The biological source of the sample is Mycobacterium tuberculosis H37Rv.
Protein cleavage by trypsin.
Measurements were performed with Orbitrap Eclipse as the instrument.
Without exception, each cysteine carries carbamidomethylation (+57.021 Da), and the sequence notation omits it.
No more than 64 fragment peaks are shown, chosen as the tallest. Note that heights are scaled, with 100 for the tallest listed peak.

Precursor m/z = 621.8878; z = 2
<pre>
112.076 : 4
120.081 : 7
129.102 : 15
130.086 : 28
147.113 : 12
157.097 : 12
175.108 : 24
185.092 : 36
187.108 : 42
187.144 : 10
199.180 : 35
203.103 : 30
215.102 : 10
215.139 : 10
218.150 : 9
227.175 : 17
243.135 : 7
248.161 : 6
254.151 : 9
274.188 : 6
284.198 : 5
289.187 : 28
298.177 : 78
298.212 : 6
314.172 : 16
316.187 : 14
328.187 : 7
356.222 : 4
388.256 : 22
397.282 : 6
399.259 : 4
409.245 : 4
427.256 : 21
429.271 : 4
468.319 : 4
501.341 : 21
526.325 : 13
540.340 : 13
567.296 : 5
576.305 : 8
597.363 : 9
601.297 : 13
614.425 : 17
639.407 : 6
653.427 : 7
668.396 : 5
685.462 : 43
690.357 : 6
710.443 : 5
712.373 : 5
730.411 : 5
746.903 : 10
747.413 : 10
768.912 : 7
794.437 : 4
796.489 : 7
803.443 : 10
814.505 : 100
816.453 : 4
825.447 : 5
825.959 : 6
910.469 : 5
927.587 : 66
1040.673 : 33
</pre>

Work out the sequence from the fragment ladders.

Precursor at m/z 621.8878 and 2+, hence neutral mass 1241.761 Da.

y ladder, read from the C-terminal end, beginning with water plus a proton (19.018):
y1 147.113: +128.095 = K
y2 218.150: +71.037 = A
y3 289.187: +71.037 = A
y4 388.256: +99.069 = V
y5 501.341: +113.085 = L/I
y6 614.425: +113.084 = L/I
y7 685.462: +71.037 = A
y8 814.505: +129.043 = E
y9 927.587: +113.082 = L/I
y10 1040.673: +113.086 = L/I
Going from the last y ion to the whole peptide (MH+): 202.10 = a mass that would fit A + M, or T + T

Reading the b ions from the N-terminus, with a proton (1.007) as the start:
b2 203.103: +202.096 = a mass that would fit A + M, or T + T
b3 316.187: +113.084 = L/I
b4 429.271: +113.084 = L/I

The steps fix {202.096}LLEALLVAAK, where a mass stands for residues that they leave open. Any L could be I.

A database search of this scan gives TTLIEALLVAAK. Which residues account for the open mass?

202.096: TT, 202.095 by calculation
Peptide mass: 1241.759 Da (calculated).

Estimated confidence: confident
Ions assigned:
814.505,y8
298.177,b3-18
927.587,y9
685.462,y7
185.092,b2-18
199.180,int LI-28
1040.673,y10
203.103,b2
130.086,y1-17
289.187,y3
175.108,a2
388.256,y4
427.256,int LIEA
501.341,y5
614.425,y6
227.175,int LI
314.172,int IEA
129.102,y1-18
316.187,b3
147.113,y1
215.139,int TL
187.144,int TL-28
218.150,y2
243.135,int IE
796.489,y8-18
298.212,int ALL
397.282,int ALLV
284.198,int LVA
429.271,b4